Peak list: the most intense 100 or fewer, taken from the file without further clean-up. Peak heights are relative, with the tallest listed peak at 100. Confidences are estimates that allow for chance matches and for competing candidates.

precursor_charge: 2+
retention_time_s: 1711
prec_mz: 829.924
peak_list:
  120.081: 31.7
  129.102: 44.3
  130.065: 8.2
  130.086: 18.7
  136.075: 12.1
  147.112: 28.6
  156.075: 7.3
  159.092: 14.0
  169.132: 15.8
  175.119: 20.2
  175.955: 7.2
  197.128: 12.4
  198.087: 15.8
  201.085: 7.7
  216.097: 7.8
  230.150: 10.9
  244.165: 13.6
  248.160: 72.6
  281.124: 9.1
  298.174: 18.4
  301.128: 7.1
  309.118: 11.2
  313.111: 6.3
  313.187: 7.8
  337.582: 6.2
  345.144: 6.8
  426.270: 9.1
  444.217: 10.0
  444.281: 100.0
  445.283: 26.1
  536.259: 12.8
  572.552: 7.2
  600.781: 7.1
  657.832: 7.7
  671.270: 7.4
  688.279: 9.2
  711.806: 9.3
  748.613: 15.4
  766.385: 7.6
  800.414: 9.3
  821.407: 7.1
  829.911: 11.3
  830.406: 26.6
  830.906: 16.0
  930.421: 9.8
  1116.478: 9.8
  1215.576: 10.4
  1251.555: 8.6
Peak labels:
147.112  y1
248.160  y2
444.281  y4
216.097  b3
345.144  b4
688.279  b7
930.421  b9
1116.478  b10
1215.576  b11
129.102  y1-H2O
130.086  y1-NH3
230.150  y2-H2O
426.270  y4-H2O
198.087  b3-H2O
821.407  prec-NH3 2+
169.132  int VP-CO
197.128  int VP
201.085  int AE
298.174  int PVT
301.128  int NW
159.092  imm(W)
445.283  y4 isotope
Peptide: GSAEDDLKNWVPVTK, very strong, 99%
Formula: C73H115N19O25; Calculated mass: 1657.8312 Da; Matched intensity: 61%; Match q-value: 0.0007; Protein match: Small ribosomal subunit protein uS5 (PF3D7_1447000, Q8IL02); Protein positions: 32-46; Species: Plasmodium falciparum

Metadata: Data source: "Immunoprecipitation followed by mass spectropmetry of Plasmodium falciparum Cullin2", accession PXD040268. The specimen is from Plasmodium falciparum 3D7. Sample conditions: material: asexual blood-stage parasites (saponin-isolated); genotype: PfCullin-2-cDDHA knock-in (HA-tagged); treatment: bait PfCullin-2-HA; extract: anti-HA immunoprecipitate. Protein digestion was performed with trypsin. The mass spectrometer used was Q Exactive HF, with HCD as the fragmentation method.